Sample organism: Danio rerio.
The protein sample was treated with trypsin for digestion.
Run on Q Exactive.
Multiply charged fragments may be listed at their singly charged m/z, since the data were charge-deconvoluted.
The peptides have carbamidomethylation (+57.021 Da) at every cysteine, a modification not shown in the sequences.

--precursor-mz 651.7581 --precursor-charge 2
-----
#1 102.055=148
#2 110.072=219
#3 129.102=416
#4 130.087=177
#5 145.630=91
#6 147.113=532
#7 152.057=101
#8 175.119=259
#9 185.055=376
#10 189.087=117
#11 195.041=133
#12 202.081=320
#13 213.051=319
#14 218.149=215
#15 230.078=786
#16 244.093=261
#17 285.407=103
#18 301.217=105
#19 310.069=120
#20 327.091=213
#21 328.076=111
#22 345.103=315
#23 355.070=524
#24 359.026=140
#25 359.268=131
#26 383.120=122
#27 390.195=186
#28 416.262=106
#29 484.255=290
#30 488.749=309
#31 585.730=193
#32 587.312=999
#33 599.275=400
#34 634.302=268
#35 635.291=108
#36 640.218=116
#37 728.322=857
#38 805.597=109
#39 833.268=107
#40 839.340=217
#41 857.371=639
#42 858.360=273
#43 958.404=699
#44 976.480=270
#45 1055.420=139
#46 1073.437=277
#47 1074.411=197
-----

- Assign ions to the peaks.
  imm(E): 102.055
imm(H): 110.072
y1-18: 129.102
y1-17: 130.087
y1: 147.113
a2: 202.081
b2-17: 213.051
y2: 218.149
b2: 230.078
b3-18: 327.091
b3-17: 328.076
b3: 345.103
y4: 484.255
y10-17^2: 585.730
y5: 599.275
y6: 728.322
y7-18: 839.340
y7: 857.371
y8: 958.404
y9-18: 1055.420
y9: 1073.437

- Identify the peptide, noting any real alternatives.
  {"DNDTEEDEHAK": 0.99}

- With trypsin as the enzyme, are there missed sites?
  No.

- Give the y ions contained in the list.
  y1, y2, y4, y5, y6, y7, y8 and y9.